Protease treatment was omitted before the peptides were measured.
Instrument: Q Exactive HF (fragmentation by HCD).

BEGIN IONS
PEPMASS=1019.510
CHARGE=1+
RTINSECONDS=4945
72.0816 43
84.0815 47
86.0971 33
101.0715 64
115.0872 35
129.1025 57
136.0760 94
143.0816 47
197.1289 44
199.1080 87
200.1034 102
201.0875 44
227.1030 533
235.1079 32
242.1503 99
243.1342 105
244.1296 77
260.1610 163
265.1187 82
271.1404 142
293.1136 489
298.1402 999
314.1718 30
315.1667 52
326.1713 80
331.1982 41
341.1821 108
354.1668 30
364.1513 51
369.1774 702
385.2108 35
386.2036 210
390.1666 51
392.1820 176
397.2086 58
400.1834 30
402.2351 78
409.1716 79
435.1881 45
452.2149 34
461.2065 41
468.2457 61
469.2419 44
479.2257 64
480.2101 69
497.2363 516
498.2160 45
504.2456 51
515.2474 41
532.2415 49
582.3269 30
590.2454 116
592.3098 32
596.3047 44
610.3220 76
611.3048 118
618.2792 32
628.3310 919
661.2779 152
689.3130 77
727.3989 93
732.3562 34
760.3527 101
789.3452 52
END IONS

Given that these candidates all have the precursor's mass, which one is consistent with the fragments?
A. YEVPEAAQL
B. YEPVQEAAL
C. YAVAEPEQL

A
Matched b and y ions by option: 10 for A, 3 for B and 3 for C.

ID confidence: almost certain
Assigned peaks:
y2	260.16
y3	331.20
y4	402.24
y6	628.33
y7	727.40
b2	293.11
b3	392.18
b5	618.28
b6	689.31
b7	760.35
y2-H2O	242.15
y4-NH3	385.21
y6-H2O	610.32
y6-NH3	611.30
a2	265.12
a7	732.36
AAQ internal	271.14
PEA internal	298.14
EVP internal	326.17
PEAA internal	369.18
VPEA internal	397.21
EAAQ internal	400.18
PEAAQ internal	497.24
imm. V	72.08
imm. L/I	86.10
imm. Q	101.07
imm. Y	136.08